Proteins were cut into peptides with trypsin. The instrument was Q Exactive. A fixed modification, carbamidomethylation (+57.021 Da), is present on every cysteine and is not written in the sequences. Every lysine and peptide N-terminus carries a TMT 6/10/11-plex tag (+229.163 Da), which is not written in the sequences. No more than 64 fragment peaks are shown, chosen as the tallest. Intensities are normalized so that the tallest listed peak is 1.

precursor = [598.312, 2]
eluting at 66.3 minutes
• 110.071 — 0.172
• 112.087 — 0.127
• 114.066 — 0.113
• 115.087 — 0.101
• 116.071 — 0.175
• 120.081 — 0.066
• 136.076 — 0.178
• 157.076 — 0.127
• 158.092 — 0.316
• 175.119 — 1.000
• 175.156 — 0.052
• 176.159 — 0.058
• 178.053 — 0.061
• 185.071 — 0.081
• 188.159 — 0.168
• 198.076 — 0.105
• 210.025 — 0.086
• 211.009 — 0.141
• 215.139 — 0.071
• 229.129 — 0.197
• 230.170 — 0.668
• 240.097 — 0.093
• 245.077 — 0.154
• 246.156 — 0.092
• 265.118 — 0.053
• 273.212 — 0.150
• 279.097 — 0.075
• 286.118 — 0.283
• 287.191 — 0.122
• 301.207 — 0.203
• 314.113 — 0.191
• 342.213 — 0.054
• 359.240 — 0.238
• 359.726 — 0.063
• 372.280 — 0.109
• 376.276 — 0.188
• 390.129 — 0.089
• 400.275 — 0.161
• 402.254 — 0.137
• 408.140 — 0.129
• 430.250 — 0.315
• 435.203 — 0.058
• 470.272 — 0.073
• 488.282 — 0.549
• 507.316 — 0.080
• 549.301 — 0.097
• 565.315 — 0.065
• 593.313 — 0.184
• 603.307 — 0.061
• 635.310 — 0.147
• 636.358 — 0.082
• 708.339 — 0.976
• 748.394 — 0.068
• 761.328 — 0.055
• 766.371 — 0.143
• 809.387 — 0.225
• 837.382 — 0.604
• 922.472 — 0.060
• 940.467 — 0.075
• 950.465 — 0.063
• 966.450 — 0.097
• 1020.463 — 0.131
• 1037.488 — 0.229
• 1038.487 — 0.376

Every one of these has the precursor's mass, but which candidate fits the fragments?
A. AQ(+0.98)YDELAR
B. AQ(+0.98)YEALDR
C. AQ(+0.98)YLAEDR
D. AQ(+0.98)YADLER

A

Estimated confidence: confident, 99%
Fragment assignments: immonium R-NH3 = 112.087 | immonium Y = 136.076 | y1-NH3 = 158.092 | y1 = 175.119 | y2-NH3 = 229.129 | whole tag = 230.170 | internal-DE = 245.077 | y2 = 246.156 | a1 = 273.212 | internal-YD = 279.097 | b1 = 301.207 | y3-NH3 = 342.213 | y3 = 359.240 | a2 = 402.254 | internal-Q(+0.98)YD = 408.140 | b2 = 430.250 | y4-H2O = 470.272 | y4 = 488.282 | a3 = 565.315 | b3 = 593.313 | y5 = 603.307 | b4 = 708.339 | y6 = 766.371 | a5 = 809.387 | b5 = 837.382 | a6 = 922.472 | b6 = 950.465